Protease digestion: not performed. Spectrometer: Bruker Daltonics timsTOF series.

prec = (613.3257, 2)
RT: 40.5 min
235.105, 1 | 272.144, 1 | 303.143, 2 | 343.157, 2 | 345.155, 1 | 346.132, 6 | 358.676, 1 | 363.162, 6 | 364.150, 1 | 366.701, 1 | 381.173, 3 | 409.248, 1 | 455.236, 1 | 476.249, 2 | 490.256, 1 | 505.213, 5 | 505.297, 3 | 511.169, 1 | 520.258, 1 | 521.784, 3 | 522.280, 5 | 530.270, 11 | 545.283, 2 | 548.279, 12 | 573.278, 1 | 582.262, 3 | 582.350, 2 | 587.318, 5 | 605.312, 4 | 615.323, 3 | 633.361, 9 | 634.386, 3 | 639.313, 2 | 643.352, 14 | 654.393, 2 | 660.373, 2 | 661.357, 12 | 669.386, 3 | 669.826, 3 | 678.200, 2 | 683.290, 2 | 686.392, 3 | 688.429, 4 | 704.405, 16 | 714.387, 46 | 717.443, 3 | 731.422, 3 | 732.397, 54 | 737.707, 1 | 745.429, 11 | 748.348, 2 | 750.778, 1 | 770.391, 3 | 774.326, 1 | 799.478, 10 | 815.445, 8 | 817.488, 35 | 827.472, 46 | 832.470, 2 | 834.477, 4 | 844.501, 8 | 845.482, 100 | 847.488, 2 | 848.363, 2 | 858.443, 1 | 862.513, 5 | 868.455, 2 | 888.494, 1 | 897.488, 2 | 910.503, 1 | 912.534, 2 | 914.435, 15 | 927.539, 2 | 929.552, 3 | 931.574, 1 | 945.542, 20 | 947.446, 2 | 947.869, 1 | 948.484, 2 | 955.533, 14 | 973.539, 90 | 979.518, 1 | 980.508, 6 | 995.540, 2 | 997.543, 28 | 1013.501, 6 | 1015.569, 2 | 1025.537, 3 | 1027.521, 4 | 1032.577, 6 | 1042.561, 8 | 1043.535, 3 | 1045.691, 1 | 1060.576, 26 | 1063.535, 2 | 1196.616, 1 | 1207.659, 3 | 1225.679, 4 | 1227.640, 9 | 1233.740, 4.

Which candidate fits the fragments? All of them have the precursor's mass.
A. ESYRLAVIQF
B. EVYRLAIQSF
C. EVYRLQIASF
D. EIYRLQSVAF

B - EVYRLAIQSF. For the b and y ions, the match counts are 2 for A, 10 for B, 6 for C and 1 for D.

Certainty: very strong
Peak identities: 235.105: y2-H2O, 363.162: y3-H2O, 364.150: y3-NH3, 366.701: b6++, 381.173: y3, 476.249: y4-H2O, 521.784: b9-H2O++, 522.280: b9-NH3++, 530.270: b4-H2O, 548.279: b4, 633.361: a5, 643.352: b5-H2O, 660.373: y6-H2O, 661.357: b5, 704.405: a6, 714.387: b6-H2O, 732.397: b6, 817.488: a7, 827.472: b7-H2O, 834.477: y7, 845.482: b7, 945.542: a8, 955.533: b8-H2O, 973.539: b8, 979.518: y8-H2O, 980.508: y8-NH3, 997.543: y8, 1032.577: a9, 1042.561: b9-H2O, 1043.535: b9-NH3, 1060.576: b9